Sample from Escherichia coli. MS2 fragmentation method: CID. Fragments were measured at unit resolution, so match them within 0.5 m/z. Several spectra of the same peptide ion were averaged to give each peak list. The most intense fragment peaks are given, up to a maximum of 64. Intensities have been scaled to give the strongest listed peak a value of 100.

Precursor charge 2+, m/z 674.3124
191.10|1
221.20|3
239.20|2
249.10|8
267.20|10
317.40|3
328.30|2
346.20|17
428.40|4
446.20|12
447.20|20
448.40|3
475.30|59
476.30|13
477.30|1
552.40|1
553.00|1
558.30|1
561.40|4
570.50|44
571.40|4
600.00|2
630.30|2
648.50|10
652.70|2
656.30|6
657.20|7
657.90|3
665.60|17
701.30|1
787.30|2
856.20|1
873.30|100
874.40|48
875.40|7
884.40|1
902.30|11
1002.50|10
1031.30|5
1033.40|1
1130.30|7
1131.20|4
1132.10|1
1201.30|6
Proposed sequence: Q[-17.0265]PHEPQSDEVAK [99%]
Formula: C57H86N16O22; Explained intensity: 83%; Source protein: Formate dehydrogenase, nitrate-inducible, major subunit (fdnG, P24183); Stretches of unproven order: Q1-P2, P5-Q6
What each peak is:
317.40	y3
446.20	y4
648.50	y6
873.30	y8
1002.50	y9
570.50	y10 2+
346.20	b3
475.30	b4
787.30	b7
902.30	b8
1031.30	b9
1130.30	b10
1201.30	b11
447.20	a4
665.60	parent-H2O 2+
476.30	b4 isotope
874.40	y8 isotope
1131.20	b10 isotope